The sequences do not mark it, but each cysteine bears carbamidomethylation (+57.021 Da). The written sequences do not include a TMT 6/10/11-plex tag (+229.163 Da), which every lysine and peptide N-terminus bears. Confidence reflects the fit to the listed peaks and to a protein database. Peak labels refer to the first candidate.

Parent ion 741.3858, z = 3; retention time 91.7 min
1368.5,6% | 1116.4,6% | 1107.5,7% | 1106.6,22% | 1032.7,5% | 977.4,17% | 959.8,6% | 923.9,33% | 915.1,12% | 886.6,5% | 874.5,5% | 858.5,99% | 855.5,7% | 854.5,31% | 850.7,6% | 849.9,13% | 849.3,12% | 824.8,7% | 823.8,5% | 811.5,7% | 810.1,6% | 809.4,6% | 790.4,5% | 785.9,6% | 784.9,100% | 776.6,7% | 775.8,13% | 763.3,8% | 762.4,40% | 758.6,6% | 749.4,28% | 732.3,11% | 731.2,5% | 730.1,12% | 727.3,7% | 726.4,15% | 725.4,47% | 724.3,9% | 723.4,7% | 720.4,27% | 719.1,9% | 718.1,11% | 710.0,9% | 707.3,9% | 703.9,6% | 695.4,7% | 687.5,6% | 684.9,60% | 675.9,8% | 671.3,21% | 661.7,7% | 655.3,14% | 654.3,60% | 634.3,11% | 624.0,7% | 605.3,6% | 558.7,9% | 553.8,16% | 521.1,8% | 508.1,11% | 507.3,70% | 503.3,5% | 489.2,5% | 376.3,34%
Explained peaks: y1 at 376.3, y2 at 507.3, y2 M+1 at 508.1, b2 at 521.1, b7 2+ at 553.8, y7 2+ at 558.7, b3 at 634.3, y3 at 654.3, y3 M+1 at 655.3, b9-H2O 2+ at 675.9, b9 2+ at 684.9, y9 2+ at 687.5, y4-H2O at 707.3, y4 at 725.4, y4 M+1 at 726.4, b10 2+ at 749.4, b4 at 762.4, b4 M+1 at 763.3, b11-H2O 2+ at 775.8, b11 2+ at 784.9, b5 or b12-H2O 2+ at 849.3, y5 at 854.5, y5 M+1 at 855.5, b12 2+ at 858.5, b13 2+ at 923.9, b6 at 977.4, b7 at 1106.6, b7 M+1 at 1107.5, y7 at 1116.4, b9 at 1368.5
Interpretation: YQLQSQEN(+0.98)FEAFMK
ID confidence: fairly high
Modifications: deamidation on N8 | Theoretical neutral mass: 2221.1131 Da | Error: +10.1 ppm | Explained intensity: 74% | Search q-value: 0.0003 | Protein match: Fatty acid-binding protein, liver (FABP1, P07148) | Protein's organism: Homo sapiens | Observed mass: 2221.136 Da

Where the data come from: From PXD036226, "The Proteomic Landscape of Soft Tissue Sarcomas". This sample is of Homo sapiens origin. Conditions of this sample: material: formalin-fixed paraffin-embedded tumour tissue; clinical group: soft tissue sarcoma; mixed: 10 sarcoma patient samples plus pooled reference; fraction: high-pH fraction 05. The digest was prepared with trypsin. The peptide ions were fragmented by CID; the mass spectrometer was Orbitrap Fusion Lumos. The fragment scans are low resolution (about ±0.5 m/z).